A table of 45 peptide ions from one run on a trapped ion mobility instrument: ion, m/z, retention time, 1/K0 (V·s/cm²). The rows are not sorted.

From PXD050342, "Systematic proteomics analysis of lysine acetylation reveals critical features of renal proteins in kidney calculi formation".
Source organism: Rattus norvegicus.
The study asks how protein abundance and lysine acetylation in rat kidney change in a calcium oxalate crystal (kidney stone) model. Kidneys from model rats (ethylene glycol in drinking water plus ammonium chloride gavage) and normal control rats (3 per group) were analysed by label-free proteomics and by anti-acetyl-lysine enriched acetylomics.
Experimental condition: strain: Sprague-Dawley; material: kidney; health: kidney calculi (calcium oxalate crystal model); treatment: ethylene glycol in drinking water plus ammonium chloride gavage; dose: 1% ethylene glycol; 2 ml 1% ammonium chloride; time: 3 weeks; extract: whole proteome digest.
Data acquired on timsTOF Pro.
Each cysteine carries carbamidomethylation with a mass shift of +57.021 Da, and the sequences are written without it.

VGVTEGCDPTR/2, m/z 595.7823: 12.6 min, 1/K0 0.911
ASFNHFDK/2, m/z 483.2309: 12.0 min, 1/K0 0.847
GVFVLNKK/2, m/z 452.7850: 21.0 min, 1/K0 0.830
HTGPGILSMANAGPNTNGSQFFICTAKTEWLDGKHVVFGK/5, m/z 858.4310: 76.6 min, 1/K0 1.104
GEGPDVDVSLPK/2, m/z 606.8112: 40.8 min, 1/K0 0.920
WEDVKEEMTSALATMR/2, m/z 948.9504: 65.8 min, 1/K0 1.176
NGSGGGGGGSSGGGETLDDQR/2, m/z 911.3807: 16.2 min, 1/K0 1.077
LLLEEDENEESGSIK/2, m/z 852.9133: 39.1 min, 1/K0 1.083
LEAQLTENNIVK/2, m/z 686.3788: 37.3 min, 1/K0 1.019
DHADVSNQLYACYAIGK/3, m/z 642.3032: 45.2 min, 1/K0 0.912
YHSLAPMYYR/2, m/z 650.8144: 31.5 min, 1/K0 0.980
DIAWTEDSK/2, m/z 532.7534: 28.1 min, 1/K0 0.863
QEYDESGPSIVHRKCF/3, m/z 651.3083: 24.7 min, 1/K0 0.864
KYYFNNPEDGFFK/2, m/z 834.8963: 52.3 min, 1/K0 1.112
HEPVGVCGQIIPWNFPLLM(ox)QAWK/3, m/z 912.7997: 81.5 min, 1/K0 1.031
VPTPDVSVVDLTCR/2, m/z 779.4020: 59.3 min, 1/K0 1.032
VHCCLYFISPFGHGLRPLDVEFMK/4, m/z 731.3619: 78.1 min, 1/K0 0.992
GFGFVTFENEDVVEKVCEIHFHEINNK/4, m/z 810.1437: 75.0 min, 1/K0 1.009
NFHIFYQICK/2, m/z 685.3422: 51.2 min, 1/K0 0.987
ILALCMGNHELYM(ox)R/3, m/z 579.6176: 50.4 min, 1/K0 0.874
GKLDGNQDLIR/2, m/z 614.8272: 19.0 min, 1/K0 0.932
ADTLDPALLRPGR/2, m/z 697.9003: 42.6 min, 1/K0 1.046
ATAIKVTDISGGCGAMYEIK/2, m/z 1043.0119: 60.8 min, 1/K0 1.209
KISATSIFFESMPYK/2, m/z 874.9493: 67.9 min, 1/K0 1.130
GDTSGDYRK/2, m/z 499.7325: 6.2 min, 1/K0 0.832
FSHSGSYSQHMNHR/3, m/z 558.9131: 7.4 min, 1/K0 0.854
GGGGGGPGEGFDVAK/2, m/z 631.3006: 22.8 min, 1/K0 0.939
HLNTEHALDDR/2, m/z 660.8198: 8.7 min, 1/K0 0.990
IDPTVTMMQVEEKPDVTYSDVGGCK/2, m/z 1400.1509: 58.4 min, 1/K0 1.360
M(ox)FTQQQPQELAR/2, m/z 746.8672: 22.8 min, 1/K0 1.028
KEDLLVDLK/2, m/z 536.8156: 39.2 min, 1/K0 0.913
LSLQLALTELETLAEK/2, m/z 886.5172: 85.4 min, 1/K0 1.157
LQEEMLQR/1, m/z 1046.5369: 21.8 min, 1/K0 1.299
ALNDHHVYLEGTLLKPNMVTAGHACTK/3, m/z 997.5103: 43.9 min, 1/K0 1.128
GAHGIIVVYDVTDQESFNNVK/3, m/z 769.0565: 59.4 min, 1/K0 0.933
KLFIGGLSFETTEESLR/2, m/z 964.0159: 69.6 min, 1/K0 1.205
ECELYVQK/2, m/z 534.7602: 18.7 min, 1/K0 0.896
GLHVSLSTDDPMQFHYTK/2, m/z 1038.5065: 50.4 min, 1/K0 1.273
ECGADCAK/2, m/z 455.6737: 5.7 min, 1/K0 0.787
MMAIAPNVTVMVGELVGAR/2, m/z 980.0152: 83.0 min, 1/K0 1.188
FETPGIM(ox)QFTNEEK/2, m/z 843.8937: 50.8 min, 1/K0 1.082
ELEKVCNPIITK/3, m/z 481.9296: 30.7 min, 1/K0 0.836
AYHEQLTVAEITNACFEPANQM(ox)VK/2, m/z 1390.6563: 58.1 min, 1/K0 1.350
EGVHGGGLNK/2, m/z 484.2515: 6.5 min, 1/K0 0.843
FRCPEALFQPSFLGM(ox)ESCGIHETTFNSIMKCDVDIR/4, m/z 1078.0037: 77.3 min, 1/K0 1.179